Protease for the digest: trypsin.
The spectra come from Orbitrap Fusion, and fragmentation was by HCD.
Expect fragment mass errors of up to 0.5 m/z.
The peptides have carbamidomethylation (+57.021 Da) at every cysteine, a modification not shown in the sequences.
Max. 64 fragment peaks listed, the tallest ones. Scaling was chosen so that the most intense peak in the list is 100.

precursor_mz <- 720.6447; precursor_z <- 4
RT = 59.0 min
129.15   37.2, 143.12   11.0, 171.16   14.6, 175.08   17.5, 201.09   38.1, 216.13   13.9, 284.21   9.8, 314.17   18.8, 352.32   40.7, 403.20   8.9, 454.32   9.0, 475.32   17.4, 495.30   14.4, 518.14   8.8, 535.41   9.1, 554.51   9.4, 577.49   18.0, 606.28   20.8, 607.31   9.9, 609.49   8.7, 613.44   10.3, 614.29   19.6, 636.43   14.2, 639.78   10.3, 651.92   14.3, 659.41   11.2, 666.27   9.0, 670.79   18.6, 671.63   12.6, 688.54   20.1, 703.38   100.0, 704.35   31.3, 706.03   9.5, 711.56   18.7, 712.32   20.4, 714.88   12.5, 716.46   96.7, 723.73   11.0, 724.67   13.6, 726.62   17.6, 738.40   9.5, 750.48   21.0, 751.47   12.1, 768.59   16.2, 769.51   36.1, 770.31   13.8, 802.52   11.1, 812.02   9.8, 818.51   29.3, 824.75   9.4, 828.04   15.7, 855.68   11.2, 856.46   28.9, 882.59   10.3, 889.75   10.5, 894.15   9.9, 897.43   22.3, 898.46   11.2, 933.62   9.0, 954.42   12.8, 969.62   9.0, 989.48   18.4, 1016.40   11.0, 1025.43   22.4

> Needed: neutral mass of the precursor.
The m/z less the proton mass (1.00728), all multiplied by 4, is 2878.550 Da.

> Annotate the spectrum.
175.08 (y1+), 201.09 (b2+), 314.17 (b3+), 352.32 (y6++), 475.32 (y4+), 495.30 (y9++), 606.28 (y5+), 607.31 (y5+ isotope), 703.38 (y6+), 704.35 (y6+ isotope), 716.46 (precursor-H2O++++), 768.59 (b14++), 769.51 (y21+++), 889.75 (b16++), 989.48 (y9+)

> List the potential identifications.
EALLFHSEGRPGKIEIIASKPMATQR (confident)

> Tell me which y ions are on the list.
y1, y4, y5, y6, y9 and y21.